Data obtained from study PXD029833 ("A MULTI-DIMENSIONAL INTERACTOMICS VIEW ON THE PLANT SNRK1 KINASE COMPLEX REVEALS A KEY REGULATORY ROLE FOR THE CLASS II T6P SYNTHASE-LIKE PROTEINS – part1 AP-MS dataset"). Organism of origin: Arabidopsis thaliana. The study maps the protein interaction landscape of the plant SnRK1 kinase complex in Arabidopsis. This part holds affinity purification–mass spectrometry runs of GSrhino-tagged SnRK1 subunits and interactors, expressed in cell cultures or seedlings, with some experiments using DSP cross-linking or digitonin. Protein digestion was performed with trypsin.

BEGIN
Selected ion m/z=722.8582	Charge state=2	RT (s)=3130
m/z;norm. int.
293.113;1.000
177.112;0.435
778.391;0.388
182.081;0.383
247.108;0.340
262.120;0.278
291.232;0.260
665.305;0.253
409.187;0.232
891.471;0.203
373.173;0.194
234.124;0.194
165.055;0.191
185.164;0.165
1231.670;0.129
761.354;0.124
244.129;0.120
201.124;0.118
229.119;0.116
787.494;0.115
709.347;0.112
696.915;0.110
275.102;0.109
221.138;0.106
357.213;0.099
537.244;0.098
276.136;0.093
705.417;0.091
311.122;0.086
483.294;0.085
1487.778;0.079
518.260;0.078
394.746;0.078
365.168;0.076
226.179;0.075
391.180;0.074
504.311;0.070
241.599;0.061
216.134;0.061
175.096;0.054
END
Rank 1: NFFQQIISGVEY
Match confidence: very high, 99%
Chemical formula: C68H97N15O20
Calculated monoisotopic mass: 1443.7034 Da
Bonds covered: 8 of 11
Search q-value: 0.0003
Neutral mass: 1443.702 Da
Stretches of unproven order: N1-F2, S8-V10
Fragment annotation: 182.081 -> y1, 201.124 -> int. IS, 229.119 -> int. VE, 234.124 -> a2, 244.129 -> int. SGV, 262.120 -> b2, 276.136 -> int. FQ, 293.113 -> y2-H2O, 311.122 -> y2, 357.213 -> int. ISGV, 373.173 -> int. SGVE, 391.180 -> b3-H2O, 409.187 -> b3, 483.294 -> int. QQII, 537.244 -> b4, 665.305 -> b5, 761.354 -> b6-NH3, 778.391 -> b6, 891.471 -> b7